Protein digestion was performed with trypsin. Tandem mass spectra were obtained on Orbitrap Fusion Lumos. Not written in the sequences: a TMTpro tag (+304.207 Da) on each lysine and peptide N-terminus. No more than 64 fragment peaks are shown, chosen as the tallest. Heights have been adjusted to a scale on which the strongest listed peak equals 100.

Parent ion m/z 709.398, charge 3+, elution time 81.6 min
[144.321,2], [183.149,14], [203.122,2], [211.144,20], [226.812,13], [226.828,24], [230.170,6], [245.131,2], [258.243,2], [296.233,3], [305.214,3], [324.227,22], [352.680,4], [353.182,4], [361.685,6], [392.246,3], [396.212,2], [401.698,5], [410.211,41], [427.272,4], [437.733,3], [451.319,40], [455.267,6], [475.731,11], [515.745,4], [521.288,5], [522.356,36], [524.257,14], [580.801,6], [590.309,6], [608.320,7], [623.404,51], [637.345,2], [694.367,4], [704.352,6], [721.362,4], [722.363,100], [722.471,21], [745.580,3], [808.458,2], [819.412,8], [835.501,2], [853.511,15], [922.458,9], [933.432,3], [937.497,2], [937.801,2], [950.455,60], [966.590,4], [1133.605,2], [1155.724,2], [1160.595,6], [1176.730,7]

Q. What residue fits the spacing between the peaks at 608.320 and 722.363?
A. Peak-to-peak difference 114.043; matches asparagine (N), residue mass 114.043.

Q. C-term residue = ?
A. K, lysine.

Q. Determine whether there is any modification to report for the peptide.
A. Yes, as follows: deamidation on Q2.

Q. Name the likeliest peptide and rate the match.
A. SQ[+0.9840]SNPMPIIMVTAK
Conf.: high, 99%
Alternatives: none in contention

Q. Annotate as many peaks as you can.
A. 722.363 [b4]; 950.455 [b6]; 623.404 [y3]; 451.319 [y1]; 522.356 [y2]; 324.227 [internal PII]; 722.471 [y4]; 211.144 [internal PI]; 853.511 [y5]; 183.149 [internal PI-CO]; 922.458 [a6]; 819.412 [b5]; 608.320 [b3]; 1176.730 [y8]; 455.267 [internal MPII]; 1160.595 [b8]; 704.352 [b4-H2O]; 590.309 [b3-H2O]; 521.288 [b2]; 694.367 [a4]; 966.590 [y6]; 933.432 [b6-NH3]; 305.214 [tag ion]; 392.246 [b1]; 835.501 [y5-H2O]; 245.131 [internal IM]

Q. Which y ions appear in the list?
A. y1, y2, y3, y4, y5, y6 and y8.

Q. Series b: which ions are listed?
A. b1, b2, b3, b4, b5, b6 and b8.

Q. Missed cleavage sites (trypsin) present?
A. It has none.